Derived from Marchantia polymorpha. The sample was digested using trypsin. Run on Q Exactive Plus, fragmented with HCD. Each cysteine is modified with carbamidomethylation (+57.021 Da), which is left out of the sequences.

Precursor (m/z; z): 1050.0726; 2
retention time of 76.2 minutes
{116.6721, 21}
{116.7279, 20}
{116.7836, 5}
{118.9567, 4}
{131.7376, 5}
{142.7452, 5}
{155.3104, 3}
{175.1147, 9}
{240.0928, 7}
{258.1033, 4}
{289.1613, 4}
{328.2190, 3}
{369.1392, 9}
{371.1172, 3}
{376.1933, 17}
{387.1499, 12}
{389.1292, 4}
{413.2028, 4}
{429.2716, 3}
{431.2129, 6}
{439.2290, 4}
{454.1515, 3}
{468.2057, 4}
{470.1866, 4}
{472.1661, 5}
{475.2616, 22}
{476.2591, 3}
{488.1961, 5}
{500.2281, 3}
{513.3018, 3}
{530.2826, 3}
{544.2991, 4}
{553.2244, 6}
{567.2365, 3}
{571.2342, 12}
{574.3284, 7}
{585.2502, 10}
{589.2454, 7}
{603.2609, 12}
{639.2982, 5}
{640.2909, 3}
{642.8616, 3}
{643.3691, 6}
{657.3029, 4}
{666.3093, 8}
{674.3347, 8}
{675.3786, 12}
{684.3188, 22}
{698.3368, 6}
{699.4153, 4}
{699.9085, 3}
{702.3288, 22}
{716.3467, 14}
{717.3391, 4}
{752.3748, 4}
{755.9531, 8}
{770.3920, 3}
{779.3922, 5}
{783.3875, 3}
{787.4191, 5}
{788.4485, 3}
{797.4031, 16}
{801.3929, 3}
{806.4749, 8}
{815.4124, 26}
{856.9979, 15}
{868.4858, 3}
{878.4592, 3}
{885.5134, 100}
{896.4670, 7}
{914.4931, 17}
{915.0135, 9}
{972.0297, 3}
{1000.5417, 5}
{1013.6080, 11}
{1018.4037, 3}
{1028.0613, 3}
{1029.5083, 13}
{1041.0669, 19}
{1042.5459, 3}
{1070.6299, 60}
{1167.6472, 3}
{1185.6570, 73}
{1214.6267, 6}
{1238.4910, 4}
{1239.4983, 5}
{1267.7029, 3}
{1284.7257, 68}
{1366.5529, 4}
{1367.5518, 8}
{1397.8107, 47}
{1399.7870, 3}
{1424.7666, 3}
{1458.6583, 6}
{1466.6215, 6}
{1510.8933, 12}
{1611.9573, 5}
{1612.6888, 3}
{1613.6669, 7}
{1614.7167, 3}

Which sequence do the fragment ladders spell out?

The 2+ precursor ion, m/z 1050.0726, has neutral mass 2098.131 Da.

y ladder, starting at 19.018 for water plus a proton, read from the C-terminus:
y2 289.1613: +270.1435 = perhaps N + R (order unknown)
y3 376.1933: +87.0320 = S
y4 475.2616: +99.0683 = V
y5 574.3284: +99.0668 = V
y6 675.3786: +101.0502 = T
y8 885.5134: +210.1348 = perhaps L/I + P (order unknown)
y9 1013.6080: +128.0946 = K
y10 1070.6299: +57.0219 = G
y11 1185.6570: +115.0271 = D
y12 1284.7257: +99.0687 = V
y13 1397.8107: +113.0850 = L/I
y14 1510.8933: +113.0826 = L/I
The whole peptide (MH+) lies 588.24 above the last y ion, matching a gap of unknown composition

From a start of one proton (1.007), the b ions read from the N-terminal end:
b 387.1499: +386.1426 = a gap of unknown composition
b 488.1961: +101.0462 = T
b 589.2454: +101.0493 = T
b 702.3288: +113.0834 = L/I
b 815.4124: +113.0836 = L/I
b 1029.5083: +214.0959 = perhaps D + V (order unknown)
b 1214.6267: +185.1184 = perhaps G + K (order unknown)
b 1424.7666: +210.1399 = perhaps L/I + P (order unknown)

These steps get as far as (386.1426 Da)TTLLVDGK(210.1399 Da)TVVS(270.1435 Da), leaving the gaps open. L is written for L/I.

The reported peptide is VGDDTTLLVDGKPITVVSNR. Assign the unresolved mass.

386.1426 = VGDD (calculated 386.144)
210.1399 = PI (calculated 210.137)
270.1435 = NR (calculated 270.144)
Total: 2098.127 Da calculated, 2098.131 Da from the precursor.

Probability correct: 99%
Peak labels:
289.1613	y2
369.1392	b4-18
376.1933	y3
387.1499	b4
389.1292	int(GDDT)
429.2716	int(TTLL)
431.2129	int(DTTL)
470.1866	b5-18
475.2616	y4
488.1961	b5
571.2342	b6-18
574.3284	y5
589.2454	b6
642.8616	y12(2+)
674.3347	a7
675.3786	y6
684.3188	b7-18
699.4153	y13(2+)
702.3288	b7
755.9531	y14(2+)
787.4191	a8
797.4031	b8-18
806.4749	y15(2+)
815.4124	b8
856.9979	y16(2+)
868.4858	y8-17
885.5134	y8
896.4670	b9-18
972.0297	y18(2+)
1000.5417	y19(2+)
1013.6080	y9
1029.5083	b10
1041.0669	p-18(2+)
1070.6299	y10
1167.6472	y11-18
1185.6570	y11
1214.6267	b12
1267.7029	y12-17
1284.7257	y12
1397.8107	y13
1424.7666	b14
1510.8933	y14